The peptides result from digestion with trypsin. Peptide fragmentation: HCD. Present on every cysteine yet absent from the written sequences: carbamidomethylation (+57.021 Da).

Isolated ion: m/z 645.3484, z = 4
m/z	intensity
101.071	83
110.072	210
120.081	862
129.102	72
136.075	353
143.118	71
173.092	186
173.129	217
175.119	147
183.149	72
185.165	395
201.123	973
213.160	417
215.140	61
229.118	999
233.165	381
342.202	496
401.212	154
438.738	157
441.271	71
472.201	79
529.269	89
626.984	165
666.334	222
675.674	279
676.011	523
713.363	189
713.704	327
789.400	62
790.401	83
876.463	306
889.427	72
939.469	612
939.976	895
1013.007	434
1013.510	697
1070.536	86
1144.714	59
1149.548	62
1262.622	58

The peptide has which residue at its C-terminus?
Arginine (R)

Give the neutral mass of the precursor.
2577.364 Da. Working: subtract the proton mass 1.00728 from the m/z, then multiply by 4.

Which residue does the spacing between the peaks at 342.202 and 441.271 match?
The residue matching the gap of 99.069 is valine (V), residue mass 99.068.

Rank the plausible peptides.
DLLVLFGGWTRPSPYPLHQPER [99%]

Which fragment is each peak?
101.071 immonium Q, 110.072 immonium H, 120.081 immonium F, 136.075 immonium Y, 175.119 y1, 185.165 LV-CO internal, 201.123 a2, 213.160 LV internal, 229.118 b2, 342.202 b3, 401.212 y3, 438.738 y7++, 441.271 b4, 529.269 y4, 666.334 y5, 675.674 y17+++, 676.011 y17+++ isotope, 713.363 y18+++, 713.704 y18+++ isotope, 789.400 y13++, 876.463 y7, 939.469 y16++, 939.976 y16++ isotope, 1013.007 y17++, 1013.510 y17++ isotope

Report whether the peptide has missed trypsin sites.
None.

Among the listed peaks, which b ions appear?
b2, b3 and b4.

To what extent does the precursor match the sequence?
Calc. m/z 645.3446, error +5.9 ppm.